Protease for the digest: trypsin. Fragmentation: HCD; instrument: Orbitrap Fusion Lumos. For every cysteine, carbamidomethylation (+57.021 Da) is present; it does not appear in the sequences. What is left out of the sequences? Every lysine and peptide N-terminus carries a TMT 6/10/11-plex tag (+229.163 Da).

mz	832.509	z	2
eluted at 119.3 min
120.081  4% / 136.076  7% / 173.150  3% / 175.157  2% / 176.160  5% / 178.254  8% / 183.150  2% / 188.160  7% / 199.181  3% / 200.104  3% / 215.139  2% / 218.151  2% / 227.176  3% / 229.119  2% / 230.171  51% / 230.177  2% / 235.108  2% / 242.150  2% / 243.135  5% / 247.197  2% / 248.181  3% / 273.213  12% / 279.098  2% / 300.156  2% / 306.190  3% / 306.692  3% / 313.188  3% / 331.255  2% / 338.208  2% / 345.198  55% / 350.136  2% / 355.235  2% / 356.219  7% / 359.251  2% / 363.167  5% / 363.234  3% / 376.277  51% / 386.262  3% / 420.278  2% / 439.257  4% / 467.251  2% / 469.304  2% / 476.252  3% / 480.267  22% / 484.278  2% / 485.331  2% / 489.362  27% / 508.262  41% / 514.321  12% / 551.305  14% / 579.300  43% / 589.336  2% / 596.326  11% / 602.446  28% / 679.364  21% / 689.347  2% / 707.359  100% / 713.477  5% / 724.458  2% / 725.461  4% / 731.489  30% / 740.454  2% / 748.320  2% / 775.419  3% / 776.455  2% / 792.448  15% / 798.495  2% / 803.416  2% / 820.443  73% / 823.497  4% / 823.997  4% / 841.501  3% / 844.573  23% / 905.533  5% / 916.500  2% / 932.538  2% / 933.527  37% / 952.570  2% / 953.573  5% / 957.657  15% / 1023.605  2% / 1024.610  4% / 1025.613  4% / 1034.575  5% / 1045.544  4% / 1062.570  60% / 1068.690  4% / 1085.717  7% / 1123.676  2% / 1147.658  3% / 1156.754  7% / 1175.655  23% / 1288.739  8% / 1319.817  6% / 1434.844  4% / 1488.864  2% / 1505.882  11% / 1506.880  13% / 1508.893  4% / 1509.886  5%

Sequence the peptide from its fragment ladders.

Precursor m/z 832.509, charge 2+, neutral mass 1663.003 Da.

From the C-terminus, the y series, with water plus one proton (19.018) as its origin:
y1 376.277: +357.259 = K(+229.16)
y2 489.362: +113.085 = L/I
y3 602.446: +113.084 = L/I
y4 731.489: +129.043 = E
y5 844.573: +113.084 = L/I
y6 957.657: +113.084 = L/I
y7 1085.717: +128.060 = Q
y8 1156.754: +71.037 = A
y9 1319.817: +163.063 = Y
What remains between the final y ion and the whole peptide (MH+)? 344.19 = D with the terminal +229.16

b ladder from the N-terminus, baseline proton = 1.007:
b1 345.198: +344.191 = D with the terminal +229.16
b2 508.262: +163.064 = Y
b3 579.300: +71.038 = A
b4 707.359: +128.059 = Q
b5 820.443: +113.084 = L/I
b6 933.527: +113.084 = L/I
b7 1062.570: +129.043 = E
b8 1175.655: +113.085 = L/I
b9 1288.739: +113.084 = L/I
The whole peptide (MH+ - H2O) lies 357.26 above the last b ion, matching K(+229.16)

Peptide matched to the spectrum: DYAQLIELIK, computed mass 1662.996 Da. The mass differences alone cannot distinguish L from I.

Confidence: 99%
Peak annotations:
376.277 y1+
489.362 y2+
602.446 y3+
731.489 y4+
844.573 y5+
957.657 y6+
1085.717 y7+
1156.754 y8+
1319.817 y9+
345.198 b1+
508.262 b2+
579.300 b3+
707.359 b4+
820.443 b5+
933.527 b6+
1062.570 b7+
1175.655 b8+
1288.739 b9+
359.251 y1-NH3+
713.477 y4-H2O+
1068.690 y7-NH3+
689.347 b4-H2O+
803.416 b5-NH3+
916.500 b6-NH3+
1045.544 b7-NH3+
480.267 a2+
551.305 a3+
679.364 a4+
792.448 a5+
905.533 a6+
1034.575 a7+
1147.658 a8+
823.497 p-H2O++
823.997 p-NH3++
199.181 int(LI-CO)
200.104 int(AQ)
215.139 int(IE-CO)
227.176 int(LI)
235.108 int(YA)
242.150 int(QL)
243.135 int(IE)
313.188 int(AQL)
338.208 int(LIE-H2O)
355.235 int(QLI)
356.219 int(LIE)
363.167 int(YAQ)
469.304 int(LIEL)
476.252 int(YAQL)
484.278 int(QLIE)
136.076 imm Y
230.171 cleaved tag